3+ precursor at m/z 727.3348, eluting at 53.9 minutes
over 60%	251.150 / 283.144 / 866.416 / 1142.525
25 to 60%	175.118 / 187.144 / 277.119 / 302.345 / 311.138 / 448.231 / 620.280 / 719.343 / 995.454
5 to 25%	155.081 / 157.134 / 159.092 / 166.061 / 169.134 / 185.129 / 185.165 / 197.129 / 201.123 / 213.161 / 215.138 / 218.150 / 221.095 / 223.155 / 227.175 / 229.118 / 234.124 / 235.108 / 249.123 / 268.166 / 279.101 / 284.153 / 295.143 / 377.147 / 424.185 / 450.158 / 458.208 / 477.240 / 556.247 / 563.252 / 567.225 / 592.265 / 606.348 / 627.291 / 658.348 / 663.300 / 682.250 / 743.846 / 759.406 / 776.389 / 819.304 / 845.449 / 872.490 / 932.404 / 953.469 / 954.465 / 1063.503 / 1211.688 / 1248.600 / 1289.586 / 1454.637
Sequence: LHSAM[Oxidation]AVLDFFLHDC[Carbamidomethyl]KME 99%
Matched intensity: 16% | Bond coverage: 10 of 17 | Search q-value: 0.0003 | Source protein: ornithine carbamoyltransferase (QR46_4600, A0A132NMX2) | Taxon: Giardia duodenalis | Precursor neutral mass: 2178.983 Da | Order not fixed by the main ion series: L1-H2, S3-M5, L8-D9, C15-K16, M17-E18
Ions assigned:
  251.150 b2
  819.304 y6
  223.155 a2
  627.291 b6
  1454.637 y11
  932.404 y7
  279.101 y2
  556.247 b5
  954.465 b9
  567.225 y4
  1248.600 b11
  682.250 y5

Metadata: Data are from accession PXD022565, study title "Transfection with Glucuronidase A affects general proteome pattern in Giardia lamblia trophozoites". Species sampled: Giardia duodenalis assemblage B. Sample conditions: strain: WBC6; material: trophozoites; genotype: wild type (untransfected); medium: modified TYI-S-33. The sample was digested using trypsin. Instrument and fragmentation method: Q Exactive HF, HCD.